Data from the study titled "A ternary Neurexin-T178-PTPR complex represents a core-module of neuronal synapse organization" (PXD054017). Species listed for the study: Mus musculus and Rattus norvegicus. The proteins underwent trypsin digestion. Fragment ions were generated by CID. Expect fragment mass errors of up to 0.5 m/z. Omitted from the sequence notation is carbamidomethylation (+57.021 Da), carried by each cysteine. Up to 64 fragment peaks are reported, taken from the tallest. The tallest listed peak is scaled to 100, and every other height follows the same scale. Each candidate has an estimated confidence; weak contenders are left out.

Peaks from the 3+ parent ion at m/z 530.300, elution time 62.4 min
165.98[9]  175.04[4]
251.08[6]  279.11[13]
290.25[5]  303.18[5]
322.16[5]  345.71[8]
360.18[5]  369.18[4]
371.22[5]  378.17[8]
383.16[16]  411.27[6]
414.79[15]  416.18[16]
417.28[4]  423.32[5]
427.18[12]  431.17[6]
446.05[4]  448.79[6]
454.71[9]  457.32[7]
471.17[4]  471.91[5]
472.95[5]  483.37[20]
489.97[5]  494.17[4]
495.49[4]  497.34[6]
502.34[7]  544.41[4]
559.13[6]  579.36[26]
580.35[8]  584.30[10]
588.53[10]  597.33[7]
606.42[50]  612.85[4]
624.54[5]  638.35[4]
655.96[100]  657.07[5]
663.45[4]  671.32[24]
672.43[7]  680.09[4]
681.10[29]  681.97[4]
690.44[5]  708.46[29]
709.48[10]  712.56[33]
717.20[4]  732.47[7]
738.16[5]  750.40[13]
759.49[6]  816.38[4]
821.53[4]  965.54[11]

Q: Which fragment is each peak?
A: y1 (175.04), y2 (303.18), y3 (416.18), y4 (579.36), y5 (708.46), y6 (821.53), y6++ (411.27), y7++ (454.71), y8 (965.54), y8++ (483.37), y10++ (606.42), y11++ (655.96), y12++ (712.56), b1 (165.98), b2 (279.11), b3 (378.17), y5-H2O (690.44), b3-H2O (360.18), b7-H2O (750.40), a2 (251.08), y3 M+1 (417.28), y4 M+1 (580.35), y5 M+1 (709.48)

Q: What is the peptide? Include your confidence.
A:
- [Formyl]-HIVFVGSIEYLKR: strong

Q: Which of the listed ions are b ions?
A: b1, b2 and b3.